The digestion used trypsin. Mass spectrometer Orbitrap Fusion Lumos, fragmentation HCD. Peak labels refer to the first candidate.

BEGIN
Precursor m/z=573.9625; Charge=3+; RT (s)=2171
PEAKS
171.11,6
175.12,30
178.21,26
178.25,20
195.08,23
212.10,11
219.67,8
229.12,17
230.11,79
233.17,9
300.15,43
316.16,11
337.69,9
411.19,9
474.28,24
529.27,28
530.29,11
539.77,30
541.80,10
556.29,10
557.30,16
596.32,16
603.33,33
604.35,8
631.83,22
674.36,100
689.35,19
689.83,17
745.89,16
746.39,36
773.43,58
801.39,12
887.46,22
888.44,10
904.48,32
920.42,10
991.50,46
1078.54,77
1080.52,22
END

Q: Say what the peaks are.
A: 175.12: y1 +R | 474.28: y4 +GNK | 603.33: y5 +E | 674.36: y6 +A | 337.69: y6^2 | 773.43: y7 +V | 904.48: y8 +M | 991.50: y9 +S | 1078.54: y10 +S | 539.77: y10^2 | 596.32: y11^2 +L | 631.83: y12^2 +A | 689.35: y13^2 +D | 745.89: y14^2 +L | 230.11: b2 +TQ | 529.27: b5 +LDA | 887.46: y8-17 | 801.39: y15-17^2 | 212.10: b2-18 | 171.11: internal VA | 229.12: internal LD | 300.15: internal LDA

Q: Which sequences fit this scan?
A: TQLDALSSMVAEGNKR
ID confidence: almost certain
Alternative assignments: nothing close

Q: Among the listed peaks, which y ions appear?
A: y1, y4, y5, y6, y7, y8, y9, y10, y11, y12, y13 and y14.

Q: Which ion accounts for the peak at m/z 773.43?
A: mz=773.43; ion=y7; description=the last 7 residues (VAEGNKR), charge 1+